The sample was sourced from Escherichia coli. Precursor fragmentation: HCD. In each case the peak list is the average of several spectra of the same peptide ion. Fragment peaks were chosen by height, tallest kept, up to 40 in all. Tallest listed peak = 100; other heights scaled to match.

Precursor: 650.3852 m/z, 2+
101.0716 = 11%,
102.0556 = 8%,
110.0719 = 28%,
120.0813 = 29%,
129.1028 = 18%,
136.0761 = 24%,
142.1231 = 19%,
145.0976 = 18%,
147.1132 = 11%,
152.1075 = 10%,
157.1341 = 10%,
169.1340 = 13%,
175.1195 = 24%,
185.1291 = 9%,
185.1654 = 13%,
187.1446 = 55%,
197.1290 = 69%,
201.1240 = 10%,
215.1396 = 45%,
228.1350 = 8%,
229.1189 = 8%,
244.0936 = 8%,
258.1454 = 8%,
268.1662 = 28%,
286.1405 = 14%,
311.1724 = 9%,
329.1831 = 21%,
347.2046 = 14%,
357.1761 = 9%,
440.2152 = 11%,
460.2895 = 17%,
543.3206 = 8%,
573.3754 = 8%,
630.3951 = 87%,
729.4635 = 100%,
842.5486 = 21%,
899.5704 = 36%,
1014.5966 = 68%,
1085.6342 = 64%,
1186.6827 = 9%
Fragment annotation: y1 175.12 | y3 347.20 | y4 460.29 | y5 573.38 | y6 630.40 | y7 729.46 | y8 842.55 | y9 899.57 | y10 1014.60 | y11 1085.63 | y11^2 543.32 | y12 1186.68 | b2 215.14 | b2-H2O 197.13 | b3-H2O 268.17 | b5-H2O 440.22 | a2 187.14 | int. LA-CO 157.13 | int. LA 185.13 | int. AN(+0.98)G 244.09 | int. N(+0.98)GI 286.14 | int. AN(+0.98)GI 357.18
ID: LTAN(+0.98)GIVGLLATR
Confidence: confident, 99%
Modified residues: deamidation on N4 | Chemical formula: C57H102N16O18 | Bonds covered: 11 of 12 | From protein: Glutamate racemase (murI, P22634) | Position in protein: 124-136 | Order not fixed by the main ion series: A11-T12